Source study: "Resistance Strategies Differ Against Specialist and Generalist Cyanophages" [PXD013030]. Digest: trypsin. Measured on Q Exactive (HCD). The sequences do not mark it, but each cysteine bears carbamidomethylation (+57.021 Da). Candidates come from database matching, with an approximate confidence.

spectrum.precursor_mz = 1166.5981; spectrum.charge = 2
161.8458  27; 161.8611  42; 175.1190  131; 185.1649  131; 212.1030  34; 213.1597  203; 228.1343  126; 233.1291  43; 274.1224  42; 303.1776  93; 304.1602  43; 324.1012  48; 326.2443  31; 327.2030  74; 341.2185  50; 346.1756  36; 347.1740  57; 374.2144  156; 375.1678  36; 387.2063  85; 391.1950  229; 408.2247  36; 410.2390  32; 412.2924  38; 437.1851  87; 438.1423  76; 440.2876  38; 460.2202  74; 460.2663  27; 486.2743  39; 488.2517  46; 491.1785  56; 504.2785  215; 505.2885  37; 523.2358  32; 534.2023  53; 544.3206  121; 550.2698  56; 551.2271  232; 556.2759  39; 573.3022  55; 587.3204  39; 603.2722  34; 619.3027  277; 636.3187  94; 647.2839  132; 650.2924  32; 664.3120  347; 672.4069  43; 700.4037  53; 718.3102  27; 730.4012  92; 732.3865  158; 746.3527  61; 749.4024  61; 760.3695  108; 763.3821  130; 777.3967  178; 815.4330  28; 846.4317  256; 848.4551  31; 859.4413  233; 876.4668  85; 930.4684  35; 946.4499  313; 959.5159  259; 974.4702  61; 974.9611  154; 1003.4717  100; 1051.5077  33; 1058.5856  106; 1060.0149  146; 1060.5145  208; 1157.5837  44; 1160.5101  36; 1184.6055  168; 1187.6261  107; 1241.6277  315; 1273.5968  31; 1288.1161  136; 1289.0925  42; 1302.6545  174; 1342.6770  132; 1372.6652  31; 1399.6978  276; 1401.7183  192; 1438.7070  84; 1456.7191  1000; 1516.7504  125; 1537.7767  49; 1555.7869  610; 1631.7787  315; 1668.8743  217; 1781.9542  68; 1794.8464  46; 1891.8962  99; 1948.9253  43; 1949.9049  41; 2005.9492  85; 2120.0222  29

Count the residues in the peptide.
22 residues.

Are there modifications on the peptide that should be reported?
No modifications to list.

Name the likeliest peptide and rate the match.
INYCLIVGGTGPLDEWGIAGAR (99%)

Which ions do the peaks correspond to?
1456.7191 y15, 1555.7869 y16, 664.3120 b5, 1241.6277 y12, 1399.6978 y14, 859.4413 y8, 551.2271 b4, 391.1950 b3, 1668.8743 y17, 213.1597 internal-IV, 777.3967 b6, 1184.6055 y11, 374.2144 y4, 647.2839 b5-NH3, 1342.6770 y13, 185.1649 internal-IV-CO, 175.1190 y1, 228.1343 b2, 544.3206 y6, 760.3695 b6-NH3, 636.3187 a5, 303.1776 y3, 730.4012 y7, 437.1851 internal-YCL, 387.2063 internal-CLI, 876.4668 b7, 1438.7070 y15-H2O, 438.1423 internal-NYC, 327.2030 internal-IVGG, 1781.9542 y18, 974.4702 y9, 749.4024 a6, 550.2698 internal-YCLI, 534.2023 b4-NH3, 1537.7767 y16-H2O, 324.1012 internal-YC, 1157.5837 parent-H2O 2+, 274.1224 internal-CL, 486.2743 internal-CLIV, 523.2358 a4, 326.2443 internal-LIV

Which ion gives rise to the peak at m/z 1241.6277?
For m/z 1241.6277, the assignment is y12: the last 12 residues (GPLDEWGIAGAR), charge 1+.